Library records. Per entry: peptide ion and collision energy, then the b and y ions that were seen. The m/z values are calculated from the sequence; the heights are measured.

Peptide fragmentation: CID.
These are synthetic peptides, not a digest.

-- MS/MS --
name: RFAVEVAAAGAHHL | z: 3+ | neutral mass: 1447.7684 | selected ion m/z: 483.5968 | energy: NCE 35
#m/z | intensità | assegnazione
188.111 | 1 | b3^2+
203.614 | 1 | y3^2+
239.132 | 1 | y4^2+
267.643 | 8 | y5^2+
269.161 | 9 | y2
302.166 | 3 | b5^2+
303.161 | 19 | y6^2+
304.177 | 1 | b2
338.680 | 22 | y7^2+
351.700 | 27 | b6^2+
374.198 | 23 | y8^2+
375.214 | 6 | b3
387.219 | 95 | b7^2+
406.220 | 10 | y3
422.737 | 65 | b8^2+
423.733 | 7 | y9^2+
458.256 | 18 | b9^2+
474.282 | 19 | b4
477.257 | 11 | y4
486.767 | 1 | b10^2+
488.254 | 1 | y10^2+
522.285 | 1 | b11^2+
534.278 | 100 | y5
573.307 | 1 | y12^2+
590.815 | 7 | b12^2+
603.325 | 45 | b5
605.315 | 64 | y6
646.841 | 1 | y13^2+
659.344 | 21 | b13^2+
676.353 | 54 | y7
702.393 | 46 | b6
747.390 | 16 | y8
773.430 | 36 | b7
844.468 | 19 | b8
846.458 | 3 | y9
915.505 | 2 | b9
972.526 | 1 | b10
975.501 | 1 | y10
1043.563 | 1 | b11
1180.622 | 1 | b12

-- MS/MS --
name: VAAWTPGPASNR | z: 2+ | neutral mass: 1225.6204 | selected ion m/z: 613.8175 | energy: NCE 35
#m/z | intensità | assegnazione
175.119 | 1 | y1
242.150 | 3 | b3
289.162 | 1 | y2
301.156 | 1 | y6^2+
349.683 | 2 | y7^2+
376.194 | 2 | y3
400.206 | 10 | y8^2+
428.229 | 10 | b4
447.231 | 1 | y4
493.246 | 4 | y9^2+
529.277 | 32 | b5
544.284 | 3 | y5
564.283 | 3 | y11^2+
601.305 | 4 | y6
626.330 | 1 | b6
683.351 | 1 | b7
698.358 | 100 | y7
780.404 | 1 | b8
799.406 | 35 | y8
851.441 | 1 | b9
938.473 | 1 | b10
985.485 | 5 | y9
1052.516 | 1 | b11
1056.522 | 2 | y10
1127.559 | 1 | y11

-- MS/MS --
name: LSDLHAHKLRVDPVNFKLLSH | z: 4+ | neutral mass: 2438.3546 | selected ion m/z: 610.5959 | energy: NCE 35
#m/z | intensità | assegnazione
201.123 | 3 | b2
235.142 | 1 | y4^2+
243.109 | 7 | y2
248.818 | 3 | y6^3+
258.801 | 1 | b7^3+
283.650 | 1 | b5^2+
299.190 | 4 | y5^2+
301.500 | 1 | b8^3+
316.150 | 8 | b3
319.169 | 1 | b6^2+
339.194 | 1 | b9^3+
356.193 | 8 | y3
372.724 | 6 | y6^2+
387.698 | 1 | b7^2+
390.549 | 1 | y10^3+
391.228 | 1 | b10^3+
423.571 | 1 | y11^3+
424.251 | 2 | b11^3+
429.745 | 13 | y7^2+
451.746 | 6 | b8^2+
462.593 | 11 | b12^3+
469.277 | 22 | y4
475.605 | 2 | y12^3+
479.279 | 14 | y8^2+
494.944 | 8 | b13^3+
513.300 | 7 | y13^3+
527.806 | 83 | y9^2+
527.967 | 83 | b14^3+
555.998 | 14 | y14^3+
565.981 | 28 | b15^3+
566.293 | 28 | b5
585.319 | 15 | y10^2+
586.338 | 9 | b10^2+
597.372 | 12 | y5
601.684 | 12 | y15^3+
615.004 | 2 | b16^3+
625.363 | 17 | y16^3+
634.854 | 6 | y11^2+
635.873 | 4 | b11^2+
637.330 | 22 | b6
657.702 | 23 | b17^3+
671.050 | 39 | y17^3+
693.386 | 100 | b12^2+
695.397 | 11 | b18^3+
708.745 | 34 | y18^3+
712.904 | 10 | y12^2+
733.092 | 7 | b19^3+
741.912 | 22 | b13^2+
744.440 | 14 | y6
747.087 | 25 | y19^3+
762.102 | 16 | b20^3+
769.446 | 5 | y13^2+
774.389 | 16 | b7
776.097 | 34 | y20^3+
791.447 | 30 | b14^2+
833.494 | 4 | y14^2+
848.468 | 49 | b15^2+
858.483 | 18 | y7
902.023 | 2 | y15^2+
902.484 | 7 | b8
922.002 | 40 | b16^2+
937.542 | 6 | y16^2+
957.552 | 1 | y8
986.050 | 4 | b17^2+
1006.071 | 1 | y17^2+
1015.568 | 1 | b9
1042.592 | 3 | b18^2+
1054.604 | 13 | y9
1062.613 | 1 | y18^2+
1120.127 | 1 | y19^2+
1163.643 | 1 | y20^2+
1171.669 | 1 | b10
1268.700 | 1 | y11
1270.738 | 1 | b11
1385.765 | 1 | b12
1424.801 | 1 | y12

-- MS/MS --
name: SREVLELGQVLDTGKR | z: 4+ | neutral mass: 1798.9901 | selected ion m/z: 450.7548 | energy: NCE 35
#m/z | intensità | assegnazione
175.119 | 2 | y1
187.095 | 1 | b3^2+
230.470 | 1 | y6^3+
231.145 | 2 | y4^2+
236.629 | 1 | b4^2+
244.140 | 1 | b2
288.659 | 2 | y5^2+
293.171 | 9 | b5^2+
303.214 | 1 | y2
306.179 | 1 | y8^3+
325.186 | 4 | y9^3+
345.201 | 13 | y6^2+
357.693 | 17 | b6^2+
360.235 | 1 | y3
362.880 | 26 | y10^3+
373.183 | 2 | b3
394.735 | 15 | y7^2+
405.895 | 9 | y11^3+
414.235 | 48 | b7^2+
442.745 | 18 | b8^2+
443.589 | 6 | y12^3+
458.764 | 8 | y8^2+
461.283 | 4 | y4
472.251 | 10 | b4
476.612 | 1 | y13^3+
487.275 | 100 | y9^2+
506.775 | 3 | b9^2+
542.633 | 1 | b15^3+
543.817 | 28 | y10^2+
556.309 | 7 | b10^2+
571.660 | 1 | y15^3+
576.310 | 5 | y5
585.336 | 10 | b5
608.338 | 29 | y11^2+
664.880 | 2 | y12^2+
670.364 | 1 | b12^2+
689.394 | 2 | y6
714.378 | 16 | b6
714.414 | 16 | y13^2+
720.888 | 1 | b13^2+
788.462 | 1 | y7
813.446 | 1 | b15^2+
827.462 | 2 | b7
884.484 | 1 | b8
1012.542 | 1 | b9

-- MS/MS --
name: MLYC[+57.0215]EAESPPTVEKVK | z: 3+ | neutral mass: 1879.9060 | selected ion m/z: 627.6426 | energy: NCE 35
#m/z | intensità | assegnazione
245.132 | 6 | b2
246.181 | 1 | y2
252.163 | 1 | y4^2+
301.697 | 1 | y5^2+
352.221 | 1 | y6^2+
374.276 | 1 | y3
408.195 | 2 | b3
449.274 | 10 | y8^2+
492.790 | 3 | y9^2+
503.319 | 1 | y4
557.311 | 1 | y10^2+
568.226 | 1 | b4
592.830 | 3 | y11^2+
602.387 | 1 | y5
657.351 | 4 | y12^2+
697.268 | 2 | b5
703.435 | 1 | y6
737.366 | 17 | y13^2+
768.305 | 1 | b6
800.488 | 3 | y7
818.373 | 1 | b14^2+
818.898 | 100 | y14^2+
867.907 | 1 | b15^2+
875.440 | 22 | y15^2+
897.348 | 4 | b7
897.540 | 4 | y8
984.380 | 2 | b8
984.572 | 2 | y9
1081.433 | 1 | b9
1184.652 | 1 | y11
1279.533 | 1 | b11
1313.695 | 1 | y12
1507.644 | 1 | b13

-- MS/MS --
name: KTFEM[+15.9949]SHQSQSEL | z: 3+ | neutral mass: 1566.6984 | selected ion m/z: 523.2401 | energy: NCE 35
#m/z | intensità | assegnazione
189.113 | 1 | b3^2+
230.150 | 1 | b2
261.145 | 1 | y2
327.152 | 1 | b5^2+
348.177 | 1 | y3
377.218 | 1 | b3
439.197 | 2 | b7^2+
458.212 | 5 | y8^2+
476.235 | 1 | y4
503.227 | 2 | b8^2+
506.261 | 9 | b4
546.743 | 1 | b9^2+
596.251 | 1 | y10^2+
610.772 | 4 | b10^2+
653.296 | 1 | b5
654.288 | 8 | b11^2+
669.785 | 1 | y11^2+
691.326 | 1 | y6
718.809 | 100 | b12^2+
740.328 | 1 | b6
828.385 | 1 | y7
877.387 | 1 | b7
915.417 | 2 | y8
1005.446 | 1 | b8
1092.478 | 1 | b9

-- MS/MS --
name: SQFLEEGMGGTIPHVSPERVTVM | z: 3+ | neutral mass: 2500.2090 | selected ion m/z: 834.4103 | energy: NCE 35
#m/z | intensità | assegnazione
249.127 | 2 | y2
303.176 | 1 | y5^2+
350.174 | 3 | y3
363.166 | 20 | b3
416.223 | 4 | y7^2+
449.243 | 4 | y4
476.250 | 10 | b4
509.273 | 4 | y9^2+
605.293 | 18 | b5
605.344 | 18 | y5
626.329 | 50 | y11^2+
682.871 | 38 | y12^2+
733.395 | 21 | y13^2+
734.336 | 27 | b6
734.387 | 27 | y6
742.846 | 27 | b14^2+
761.906 | 36 | y14^2+
790.417 | 46 | y15^2+
791.357 | 100 | b7
792.380 | 24 | b15^2+
831.439 | 1 | y7
855.937 | 25 | y16^2+
918.471 | 16 | y8
922.398 | 15 | b8
948.943 | 21 | b18^2+
948.969 | 21 | y18^2+
979.419 | 13 | b9
1017.540 | 5 | y9
1026.994 | 1 | b19^2+
1036.440 | 6 | b10
1070.032 | 25 | y20^2+
1076.528 | 8 | b20^2+
1127.052 | 18 | b21^2+
1137.488 | 14 | b11
1154.599 | 4 | y10
1207.596 | 3 | y22^2+
1250.572 | 5 | b12
1251.651 | 9 | y11
1347.625 | 1 | b13
1364.735 | 1 | y12
1465.783 | 1 | y13
1522.805 | 1 | y14
1583.752 | 1 | b15

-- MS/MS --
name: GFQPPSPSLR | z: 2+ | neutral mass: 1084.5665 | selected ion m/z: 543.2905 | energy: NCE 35
#m/z | intensità | assegnazione
175.119 | 1 | y1
205.097 | 8 | b2
280.164 | 1 | y5^2+
288.203 | 1 | y2
328.690 | 2 | y6^2+
333.156 | 23 | b3
375.235 | 1 | y3
377.216 | 32 | y7^2+
430.208 | 3 | b4
441.246 | 12 | y8^2+
472.288 | 5 | y4
514.780 | 1 | y9^2+
527.261 | 1 | b5
559.320 | 1 | y5
614.293 | 2 | b6
656.373 | 5 | y6
711.346 | 1 | b7
753.425 | 100 | y7
798.378 | 1 | b8
881.484 | 1 | y8
911.462 | 1 | b9

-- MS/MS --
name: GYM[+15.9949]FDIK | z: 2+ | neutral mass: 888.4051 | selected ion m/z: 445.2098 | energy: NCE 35
#m/z | intensità | assegnazione
147.113 | 5 | y1
221.092 | 19 | b2
260.197 | 39 | y2
335.167 | 12 | y5^2+
368.127 | 17 | b3
375.224 | 6 | y3
416.699 | 16 | y6^2+
515.196 | 3 | b4
522.292 | 40 | y4
630.223 | 35 | b5
669.328 | 100 | y5
743.307 | 13 | b6
832.391 | 1 | y6

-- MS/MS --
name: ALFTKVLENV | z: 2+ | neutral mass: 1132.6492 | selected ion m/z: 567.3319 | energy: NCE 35
#m/z | intensità | assegnazione
185.128 | 14 | b2
232.129 | 24 | y2
281.173 | 1 | b5^2+
332.197 | 10 | b3
351.213 | 1 | y6^2+
361.172 | 39 | y3
387.250 | 1 | b7^2+
433.245 | 18 | b4
474.256 | 16 | y4
475.271 | 57 | y8^2+
508.792 | 19 | b9^2+
531.813 | 2 | y9^2+
561.340 | 1 | b5
573.324 | 11 | y5
660.408 | 21 | b6
701.419 | 19 | y6
773.492 | 100 | b7
802.467 | 33 | y7
902.535 | 56 | b8
949.535 | 69 | y8
1016.578 | 12 | b9
1062.619 | 1 | y9

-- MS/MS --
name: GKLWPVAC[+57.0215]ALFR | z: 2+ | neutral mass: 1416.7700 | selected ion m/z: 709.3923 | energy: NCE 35
#m/z | intensità | assegnazione
299.208 | 3 | b3
322.187 | 1 | y2
341.208 | 1 | b6^2+
369.192 | 1 | y6^2+
435.271 | 1 | y3
467.252 | 8 | y8^2+
485.287 | 25 | b4
492.260 | 1 | b9^2+
506.309 | 1 | y4
548.802 | 1 | b10^2+
560.292 | 7 | y9^2+
582.340 | 1 | b5
616.834 | 1 | y10^2+
622.336 | 1 | b11^2+
666.339 | 4 | y5
681.408 | 13 | b6
737.376 | 5 | y6
752.445 | 1 | b7
836.445 | 3 | y7
912.476 | 1 | b8
933.497 | 100 | y8
983.513 | 1 | b9
1096.597 | 1 | b10
1119.577 | 17 | y9
1232.661 | 7 | y10
1243.666 | 1 | b11